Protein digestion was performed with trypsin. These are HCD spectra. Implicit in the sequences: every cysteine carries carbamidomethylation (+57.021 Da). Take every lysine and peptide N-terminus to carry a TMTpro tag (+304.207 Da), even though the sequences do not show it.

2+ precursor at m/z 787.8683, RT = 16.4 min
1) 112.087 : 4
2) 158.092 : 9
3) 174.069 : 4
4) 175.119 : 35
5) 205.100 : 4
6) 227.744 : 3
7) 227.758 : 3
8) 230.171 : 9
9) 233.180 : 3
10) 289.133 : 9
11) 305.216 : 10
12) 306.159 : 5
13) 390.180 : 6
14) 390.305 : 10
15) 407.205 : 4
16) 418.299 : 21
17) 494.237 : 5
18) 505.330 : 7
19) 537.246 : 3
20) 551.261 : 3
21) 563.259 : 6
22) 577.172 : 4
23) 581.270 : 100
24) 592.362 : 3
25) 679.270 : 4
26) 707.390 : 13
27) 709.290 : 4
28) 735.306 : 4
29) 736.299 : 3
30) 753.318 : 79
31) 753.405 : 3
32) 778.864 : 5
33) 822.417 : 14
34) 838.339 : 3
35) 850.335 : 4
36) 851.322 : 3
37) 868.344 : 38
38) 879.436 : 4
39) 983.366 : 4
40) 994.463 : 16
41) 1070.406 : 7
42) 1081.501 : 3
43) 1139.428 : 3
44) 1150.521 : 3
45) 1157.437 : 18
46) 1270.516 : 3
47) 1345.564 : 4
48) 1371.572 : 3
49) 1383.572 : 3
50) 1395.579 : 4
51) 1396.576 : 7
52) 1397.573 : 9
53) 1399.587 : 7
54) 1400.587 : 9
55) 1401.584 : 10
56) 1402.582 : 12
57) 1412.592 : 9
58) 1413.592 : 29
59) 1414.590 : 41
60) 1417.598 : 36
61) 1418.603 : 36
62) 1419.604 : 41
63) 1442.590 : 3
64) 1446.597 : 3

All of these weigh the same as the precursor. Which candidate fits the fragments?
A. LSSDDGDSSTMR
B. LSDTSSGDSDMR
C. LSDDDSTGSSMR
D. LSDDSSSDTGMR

A, LSSDDGDSSTMR. Matched b and y ions by option: 18 for A, 6 for B, 7 for C and 8 for D.

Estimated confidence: near certain, 99%
Fragment assignments:
mz,ion
112.087,R-NH3 immonium
158.092,y1-NH3
175.119,y1
289.133,y2-NH3
305.216,cleaved tag
306.159,y2
390.180,y3-NH3
390.305,a1
407.205,y3
418.299,b1
494.237,y4
505.330,b2
563.259,y5-H2O
581.270,y5
592.362,b3
679.270,y6-NH3
707.390,b4
735.306,y7-H2O
736.299,y7-NH3
753.318,y7
778.864,p-H2O++
822.417,b5
850.335,y8-H2O
851.322,y8-NH3
868.344,y8
879.436,b6
983.366,y9
994.463,b7
1070.406,y10
1081.501,b8
1139.428,y11-H2O
1150.521,b9-H2O
1157.437,y11